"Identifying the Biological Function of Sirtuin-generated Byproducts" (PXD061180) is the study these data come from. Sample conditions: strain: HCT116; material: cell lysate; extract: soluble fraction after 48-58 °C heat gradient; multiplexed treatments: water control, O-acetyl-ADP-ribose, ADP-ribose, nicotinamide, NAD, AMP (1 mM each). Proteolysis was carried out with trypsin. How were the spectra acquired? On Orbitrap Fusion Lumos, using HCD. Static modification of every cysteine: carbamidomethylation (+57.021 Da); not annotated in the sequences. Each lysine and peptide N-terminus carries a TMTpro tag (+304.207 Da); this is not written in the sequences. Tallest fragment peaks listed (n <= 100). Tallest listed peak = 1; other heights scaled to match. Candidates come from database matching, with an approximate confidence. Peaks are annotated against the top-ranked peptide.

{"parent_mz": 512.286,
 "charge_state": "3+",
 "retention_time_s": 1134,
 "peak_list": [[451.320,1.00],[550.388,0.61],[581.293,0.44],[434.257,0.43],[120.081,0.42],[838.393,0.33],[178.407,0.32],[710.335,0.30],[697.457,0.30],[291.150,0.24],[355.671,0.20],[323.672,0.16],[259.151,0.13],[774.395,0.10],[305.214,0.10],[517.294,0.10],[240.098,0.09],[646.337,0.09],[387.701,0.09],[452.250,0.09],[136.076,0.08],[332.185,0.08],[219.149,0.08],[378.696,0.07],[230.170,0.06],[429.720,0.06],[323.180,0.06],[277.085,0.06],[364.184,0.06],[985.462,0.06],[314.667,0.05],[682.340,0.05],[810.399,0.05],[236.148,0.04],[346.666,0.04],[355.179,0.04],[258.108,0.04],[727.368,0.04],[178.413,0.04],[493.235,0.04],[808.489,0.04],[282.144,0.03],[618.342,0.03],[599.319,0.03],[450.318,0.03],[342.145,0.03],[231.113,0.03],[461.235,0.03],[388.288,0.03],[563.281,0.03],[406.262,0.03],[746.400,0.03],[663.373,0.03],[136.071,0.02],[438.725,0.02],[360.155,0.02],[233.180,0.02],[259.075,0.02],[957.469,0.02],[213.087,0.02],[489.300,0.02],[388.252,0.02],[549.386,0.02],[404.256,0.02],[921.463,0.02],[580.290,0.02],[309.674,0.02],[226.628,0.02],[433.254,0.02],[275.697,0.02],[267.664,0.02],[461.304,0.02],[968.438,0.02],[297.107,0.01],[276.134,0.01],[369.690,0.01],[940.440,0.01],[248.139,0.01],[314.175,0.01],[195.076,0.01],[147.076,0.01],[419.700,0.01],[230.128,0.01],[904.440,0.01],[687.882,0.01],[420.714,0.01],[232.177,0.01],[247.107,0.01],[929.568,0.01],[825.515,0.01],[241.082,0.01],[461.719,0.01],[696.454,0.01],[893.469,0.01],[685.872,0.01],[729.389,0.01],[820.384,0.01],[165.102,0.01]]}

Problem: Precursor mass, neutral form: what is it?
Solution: Mass (neutral) 1533.836 Da, computed as (m/z − 1.00728) × 3.

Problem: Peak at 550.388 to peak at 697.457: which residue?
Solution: The gap comes to 147.069. The residue that fits is phenylalanine (F), residue mass 147.068.

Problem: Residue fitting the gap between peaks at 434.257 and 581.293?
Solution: Observed 147.036, residue mass 147.035, matched to methionine (M) with oxidation.

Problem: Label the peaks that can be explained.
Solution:
mz,ion
451.32,y1
550.39,y2
275.70,y2^2+
697.46,y3
825.52,y4
434.26,b1
581.29,b2
710.34,b3
838.39,b4
985.46,b5
808.49,y4-17
517.29,b2-64
563.28,b2-18
646.34,b3-64
774.40,b4-64
820.38,b4-18
921.46,b5-64
968.44,b5-17
406.26,a1
682.34,a3
810.40,a4
957.47,a5
240.10,internal EQ-18
248.14,internal QF-28
258.11,internal EQ
259.08,internal M(ox)E-18
276.13,internal QF
277.09,internal M(ox)E
120.08,imm F
305.21,tag ion

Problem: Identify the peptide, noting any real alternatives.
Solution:
1. EM(ox)EQFVK (99%)

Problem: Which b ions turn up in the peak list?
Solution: b1, b2, b3, b4 and b5.